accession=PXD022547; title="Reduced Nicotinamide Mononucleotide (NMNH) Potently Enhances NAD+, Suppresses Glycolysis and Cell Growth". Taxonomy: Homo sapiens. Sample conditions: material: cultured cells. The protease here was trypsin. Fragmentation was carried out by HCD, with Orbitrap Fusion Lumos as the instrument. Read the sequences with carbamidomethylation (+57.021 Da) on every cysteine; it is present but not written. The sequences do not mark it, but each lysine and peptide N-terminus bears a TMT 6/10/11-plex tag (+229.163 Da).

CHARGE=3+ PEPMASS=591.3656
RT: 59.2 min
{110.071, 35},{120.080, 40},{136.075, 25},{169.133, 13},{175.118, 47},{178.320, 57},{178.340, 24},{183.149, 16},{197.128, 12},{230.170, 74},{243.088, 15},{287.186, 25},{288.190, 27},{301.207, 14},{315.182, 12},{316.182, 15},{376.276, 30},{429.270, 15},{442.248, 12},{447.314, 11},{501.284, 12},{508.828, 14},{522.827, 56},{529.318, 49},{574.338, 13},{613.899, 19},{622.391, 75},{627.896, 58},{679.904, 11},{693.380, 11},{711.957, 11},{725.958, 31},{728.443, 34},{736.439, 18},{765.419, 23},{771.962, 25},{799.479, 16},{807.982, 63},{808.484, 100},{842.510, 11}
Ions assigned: 175.118: y1 +R | 728.443: y6 | 622.391: y9(2+) +ASK | 679.904: y10(2+) +D | 736.439: y11(2+) +L | 301.207: b1 +A | 529.318: b3 +LD | 522.827: b6(2+) +ASK | 627.896: b8(2+) +PL | 725.958: b10(2+) +PV | 799.479: b11(2+) +F | 501.284: y4-NH3 | 120.080: immonium F | 230.170: whole tag
Rank 1: ALDASKPLPVFR [99%]
PTMs: only the fixed ones
Formula: C77[13C]8H140N18[15N]2O20
Theoretical neutral mass: 1771.0762 Da
Error: -0.7 ppm
Cleavages seen: 7 of 11
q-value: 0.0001
Neutral mass: 1771.075 Da
Order not fixed by the main ion series: A4-K6, P7-L8, P9-V10